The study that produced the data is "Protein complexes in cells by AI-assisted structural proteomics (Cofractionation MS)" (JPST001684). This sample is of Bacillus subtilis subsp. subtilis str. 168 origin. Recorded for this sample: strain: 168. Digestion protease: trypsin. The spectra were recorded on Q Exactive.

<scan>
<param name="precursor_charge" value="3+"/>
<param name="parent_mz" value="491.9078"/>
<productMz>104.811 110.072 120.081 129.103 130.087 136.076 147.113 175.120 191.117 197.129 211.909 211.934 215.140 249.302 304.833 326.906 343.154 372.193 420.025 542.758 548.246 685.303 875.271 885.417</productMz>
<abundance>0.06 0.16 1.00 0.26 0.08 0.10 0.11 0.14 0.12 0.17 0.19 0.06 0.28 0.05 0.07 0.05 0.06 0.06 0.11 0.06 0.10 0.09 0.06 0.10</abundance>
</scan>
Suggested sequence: ELFAQSIHNGSDR
Estimated confidence: 0.90
Modified residues: none; Formula: C62H96N20O22; Precursor error: +0.5 ppm; Explained intensity: 58%; Bond coverage: 5 of 12; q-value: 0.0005; Protein: Transcriptional activator RocR (rocR, P38022); Observed mass: 1472.702 Da; Order not fixed by the main ion series: E1-F3, A4-Q5, S6-I7, N9-D12
Marked peaks: 110.07 imm(H), 120.08 imm(F), 175.12 y1, 215.14 a2, 343.15 y6²⁺, 372.19 b3-H2O, 542.76 y10²⁺, 548.25 y5, 685.30 y6, 885.42 y8